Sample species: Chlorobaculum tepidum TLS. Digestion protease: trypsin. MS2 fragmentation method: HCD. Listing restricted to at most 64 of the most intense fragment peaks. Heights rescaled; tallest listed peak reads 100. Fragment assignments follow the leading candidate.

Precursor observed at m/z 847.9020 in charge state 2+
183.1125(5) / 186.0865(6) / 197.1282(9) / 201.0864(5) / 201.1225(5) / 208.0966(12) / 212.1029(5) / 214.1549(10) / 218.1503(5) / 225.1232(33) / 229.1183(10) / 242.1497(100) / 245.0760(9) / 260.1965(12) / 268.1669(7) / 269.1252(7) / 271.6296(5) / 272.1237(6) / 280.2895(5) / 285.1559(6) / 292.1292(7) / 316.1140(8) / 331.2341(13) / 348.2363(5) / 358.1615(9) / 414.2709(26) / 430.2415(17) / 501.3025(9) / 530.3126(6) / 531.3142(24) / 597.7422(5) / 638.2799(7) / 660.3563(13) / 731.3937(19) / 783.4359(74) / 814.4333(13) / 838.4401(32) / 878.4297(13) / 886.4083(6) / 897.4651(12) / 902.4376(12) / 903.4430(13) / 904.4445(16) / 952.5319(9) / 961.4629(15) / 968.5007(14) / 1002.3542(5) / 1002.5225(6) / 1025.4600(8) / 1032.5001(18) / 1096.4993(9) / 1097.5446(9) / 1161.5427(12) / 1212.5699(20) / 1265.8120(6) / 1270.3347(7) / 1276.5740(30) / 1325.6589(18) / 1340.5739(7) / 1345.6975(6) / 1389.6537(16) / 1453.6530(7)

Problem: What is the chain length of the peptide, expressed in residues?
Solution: 15 residues.

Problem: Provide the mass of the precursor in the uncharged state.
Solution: The calculation (m/z − 1.00728) × 2 returns 1693.789 Da.

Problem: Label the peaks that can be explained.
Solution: {"260.1965": "y2", "331.2341": "y3", "531.3142": "y5", "660.3563": "y6", "731.3937": "y7", "878.4297": "y8", "1025.4600": "y9", "1096.4993": "y10", "1340.5739": "y12", "1453.6530": "y13", "242.1497": "b2", "814.4333": "y8-CH4SO", "961.4629": "y9-CH4SO", "1032.5001": "y10-CH4SO", "1161.5427": "y11-CH4SO", "1276.5740": "y12-CH4SO", "1389.6537": "y13-CH4SO", "225.1232": "b2-NH3", "214.1549": "a2", "272.1237": "int(AEA)", "316.1140": "int(DEA)", "358.1615": "int(IDE)"}

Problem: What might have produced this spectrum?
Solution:
* LQIDEAM(ox)M(ox)AEAEALK - 0.99

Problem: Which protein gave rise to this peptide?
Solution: Signal recognition particle protein (ffh, Q8KD87), residues 194 to 208.

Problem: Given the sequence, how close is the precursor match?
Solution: Compared with the calculated m/z (847.9024), the error amounts to -0.5 ppm.

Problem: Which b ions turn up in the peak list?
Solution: b2.